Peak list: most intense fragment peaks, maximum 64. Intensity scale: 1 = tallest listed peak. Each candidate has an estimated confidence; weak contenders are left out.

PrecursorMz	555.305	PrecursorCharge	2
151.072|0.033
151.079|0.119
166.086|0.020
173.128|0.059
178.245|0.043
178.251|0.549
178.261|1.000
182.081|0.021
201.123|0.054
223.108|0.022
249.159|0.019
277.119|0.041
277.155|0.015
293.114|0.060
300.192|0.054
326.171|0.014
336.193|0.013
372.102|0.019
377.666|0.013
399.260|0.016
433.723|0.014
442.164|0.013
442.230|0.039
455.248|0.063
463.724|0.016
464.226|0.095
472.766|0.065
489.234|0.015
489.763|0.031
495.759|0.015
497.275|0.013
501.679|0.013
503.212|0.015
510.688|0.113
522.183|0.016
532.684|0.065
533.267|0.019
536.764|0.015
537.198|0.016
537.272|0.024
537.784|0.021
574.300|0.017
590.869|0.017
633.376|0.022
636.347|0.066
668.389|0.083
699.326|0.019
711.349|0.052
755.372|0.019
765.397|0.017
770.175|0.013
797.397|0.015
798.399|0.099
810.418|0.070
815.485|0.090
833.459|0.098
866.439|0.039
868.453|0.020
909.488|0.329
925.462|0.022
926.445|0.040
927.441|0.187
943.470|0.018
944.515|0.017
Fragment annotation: 166.09 -> y1 +F | 442.16 -> y3 +M[+15.9949]E | 711.35 -> y5 +RI | 810.42 -> y6 +V | 909.49 -> y7 +V | 455.25 -> y7^2 | 201.12 -> b2 +TV | 300.19 -> b3 +V | 399.26 -> b4 +V | 815.49 -> b7 +RIM[+15.9949] | 472.77 -> b8^2 +E | 277.12 -> y2-H2O | 173.13 -> a2
Top hit: TVVVRIM[+15.9949]EF, confident, 99%
PTMs: oxidation on M7
Source protein: DNA-dependent protein kinase catalytic subunit (PRKDC, P78527)
Protein positions: 1336-1344
Species: Homo sapiens
Observed mass: 1108.595 Da

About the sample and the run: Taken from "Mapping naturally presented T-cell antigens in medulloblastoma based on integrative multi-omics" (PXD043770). Sample source (organism): Homo sapiens. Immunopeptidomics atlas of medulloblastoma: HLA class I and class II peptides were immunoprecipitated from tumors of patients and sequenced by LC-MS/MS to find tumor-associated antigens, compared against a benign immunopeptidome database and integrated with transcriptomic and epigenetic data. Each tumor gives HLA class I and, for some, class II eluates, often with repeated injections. Sample details: material: brain tumor tissue; clinical group: medulloblastoma; extract: HLA class I immunoprecipitation (W6/32). Keep in mind that nobody digested this sample with a protease before measuring it. Measured on Orbitrap Fusion Lumos (CID).